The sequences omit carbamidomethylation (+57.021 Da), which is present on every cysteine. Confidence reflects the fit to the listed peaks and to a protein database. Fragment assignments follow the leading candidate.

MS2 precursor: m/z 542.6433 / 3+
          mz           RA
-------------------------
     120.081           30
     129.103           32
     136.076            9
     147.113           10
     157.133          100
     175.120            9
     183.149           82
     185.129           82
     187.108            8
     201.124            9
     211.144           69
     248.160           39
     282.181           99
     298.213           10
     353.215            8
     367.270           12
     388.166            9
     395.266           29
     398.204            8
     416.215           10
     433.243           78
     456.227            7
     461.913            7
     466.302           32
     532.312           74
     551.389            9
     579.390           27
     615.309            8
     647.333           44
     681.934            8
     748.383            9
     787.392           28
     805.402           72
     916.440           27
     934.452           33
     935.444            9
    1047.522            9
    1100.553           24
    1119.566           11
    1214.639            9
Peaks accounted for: y1 +K = 147.113, y2 +T = 248.160, y4 +GQ = 433.243, y5 +V = 532.312, y6 +D = 647.333, y7 +T = 748.383, y8 +G = 805.402, y9 +E = 934.452, y10 +L = 1047.522, b2 +AL = 185.129, b3 +I = 298.213, b4 +P = 395.266, b6 +LA = 579.390, y1-H2O = 129.103, y4-NH3 = 416.215, y8-H2O = 787.392, y9-H2O = 916.440, y11-H2O = 1100.553, y12-NH3 = 1214.639, a2 = 157.133, a4 = 367.270, a6 = 551.389, internal-IP-CO = 183.149, internal-IP = 211.144, internal-PLA = 282.181
Sequence: ALIPLALEGTDVGQTK (almost certain, 99%)
Monoisotopic mass: 1624.9036 Da
Backbone bonds with an ion: 12 of 15
Taxon: Homo sapiens

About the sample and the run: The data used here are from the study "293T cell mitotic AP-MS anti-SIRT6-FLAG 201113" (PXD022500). The sample comes from Homo sapiens. Enzyme: trypsin. Precursors were fragmented using HCD; instrument: Q Exactive HF.